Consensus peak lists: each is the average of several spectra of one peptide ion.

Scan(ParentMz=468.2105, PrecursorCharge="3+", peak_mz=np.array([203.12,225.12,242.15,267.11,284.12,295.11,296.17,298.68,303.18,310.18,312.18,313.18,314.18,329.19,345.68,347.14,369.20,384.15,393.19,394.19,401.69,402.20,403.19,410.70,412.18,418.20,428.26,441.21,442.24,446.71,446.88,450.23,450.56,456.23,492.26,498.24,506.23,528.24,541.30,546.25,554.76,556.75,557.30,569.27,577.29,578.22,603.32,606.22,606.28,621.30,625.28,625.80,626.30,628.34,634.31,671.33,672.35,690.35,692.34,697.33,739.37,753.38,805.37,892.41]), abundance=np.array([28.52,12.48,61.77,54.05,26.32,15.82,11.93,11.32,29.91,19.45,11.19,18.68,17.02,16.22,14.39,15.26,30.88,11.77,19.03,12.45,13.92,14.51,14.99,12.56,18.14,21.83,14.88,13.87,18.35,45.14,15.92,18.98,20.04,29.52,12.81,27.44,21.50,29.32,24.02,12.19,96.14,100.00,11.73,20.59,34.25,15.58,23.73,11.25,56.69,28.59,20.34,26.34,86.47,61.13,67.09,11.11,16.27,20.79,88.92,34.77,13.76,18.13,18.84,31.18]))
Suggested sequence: M(+15.99)FPGEQAGAEGHR
Confidence: firm, 99%
Chemical formula: C58H87N19O20S
Explained peaks: a(2) 267.11; PGE internal 284.12; b(2) 295.11; y(2) 312.18; y(3) 369.20; PGEQ internal 412.18; p-CH4SO^3 446.88; y(4) 498.24; y(10)^2 506.23; y(11)-NH3^2 546.25; y(11)^2 554.76; y(5) 569.27; b(5) 578.22; y(6) 626.30; y(7) 697.33

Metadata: Taxon: Zea mays. Which fragmentation method? CID.